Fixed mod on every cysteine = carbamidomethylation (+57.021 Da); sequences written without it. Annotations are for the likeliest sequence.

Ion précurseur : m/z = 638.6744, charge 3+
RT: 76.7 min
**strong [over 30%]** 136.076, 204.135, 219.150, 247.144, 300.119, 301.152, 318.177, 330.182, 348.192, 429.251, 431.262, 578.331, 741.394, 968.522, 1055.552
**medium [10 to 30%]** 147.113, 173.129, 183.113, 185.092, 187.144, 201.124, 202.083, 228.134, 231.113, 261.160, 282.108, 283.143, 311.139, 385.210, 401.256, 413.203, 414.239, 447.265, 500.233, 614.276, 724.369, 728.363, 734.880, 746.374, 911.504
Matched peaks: 147.113 y1 +K, 204.135 y2 +G, 318.177 y3 +N, 431.262 y4 +L, 578.331 y5 +F, 741.394 y6 +Y, 911.504 y8 +GL, 968.522 y9 +G, 1055.552 y10 +S, 247.144 b2 +VF, 348.192 b3 +T, 447.265 b4 +V, 746.374 b7 +PSD, 301.152 y3-NH3, 414.239 y4-NH3, 724.369 y6-NH3, 330.182 b3-H2O, 429.251 b4-H2O, 728.363 b7-H2O, 219.150 a2, 173.129 int(TV-CO), 183.113 int(TV-H2O), 185.092 int(PS), 201.124 int(TV), 202.083 int(SGG), 228.134 int(LN), 261.160 int(FL), 282.108 int(PSD-H2O), 283.143 int(YF-CO), 300.119 int(PSD), 311.139 int(YF), 385.210 int(TVPS), 413.203 int(PSDL), 500.233 int(PSDLS), 136.076 imm Y
Interpretation: VFTVPSDLSGGLYFLNGK
Confidence: confident, 99%
Chemical formula: C90H136N20O26
Bonds covered: 13 of 17
Neutral mass: 1913.001 Da

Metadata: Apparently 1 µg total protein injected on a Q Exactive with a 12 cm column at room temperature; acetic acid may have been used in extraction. Protein cleavage by trypsin. Fragmented by HCD.